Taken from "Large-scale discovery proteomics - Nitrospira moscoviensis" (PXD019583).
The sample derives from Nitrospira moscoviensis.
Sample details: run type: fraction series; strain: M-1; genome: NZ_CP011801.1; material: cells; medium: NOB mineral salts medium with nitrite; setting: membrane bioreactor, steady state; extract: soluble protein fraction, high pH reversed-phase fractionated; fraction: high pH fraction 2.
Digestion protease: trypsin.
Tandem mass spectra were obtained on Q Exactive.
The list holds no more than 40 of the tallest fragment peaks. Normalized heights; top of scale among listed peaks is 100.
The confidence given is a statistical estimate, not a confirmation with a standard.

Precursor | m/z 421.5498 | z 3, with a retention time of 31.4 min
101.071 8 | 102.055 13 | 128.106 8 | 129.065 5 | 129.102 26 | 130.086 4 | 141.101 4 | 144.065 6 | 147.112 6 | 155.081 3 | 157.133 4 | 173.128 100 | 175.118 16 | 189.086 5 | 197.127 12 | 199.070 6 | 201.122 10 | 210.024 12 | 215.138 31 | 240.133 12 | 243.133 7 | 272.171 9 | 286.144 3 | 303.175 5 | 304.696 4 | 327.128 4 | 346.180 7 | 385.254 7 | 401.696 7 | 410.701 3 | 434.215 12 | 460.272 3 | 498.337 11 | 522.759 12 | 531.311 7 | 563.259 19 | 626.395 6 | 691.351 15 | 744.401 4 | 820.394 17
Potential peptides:
- SIEIEKEMQR | 99%
Modified residues: none
Molecular formula: C52H91N15O19S
Theoretical neutral mass: 1261.6336 Da
Cleavages seen: 7 of 9
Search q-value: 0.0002
Protein match: Cation efflux system protein CzcA (czcA, A0A0K2GDU9)
Position in protein: 584-593
Organism: Nitrospira moscoviensis
Neutral mass: 1261.628 Da
Residues whose order the peaks leave open: S1-I2, E3-I4
Fragment annotation:
173.128,a2
215.138,int(IE-CO)
563.259,y4
820.394,y6
175.118,y1
691.351,y5
102.055,immonium E
434.215,y3
522.759,y8-H2O 2+
201.122,b2
101.071,immonium Q
401.696,y6-H2O 2+
243.133,int(IE)
346.180,y5 2+
303.175,y2
410.701,y6 2+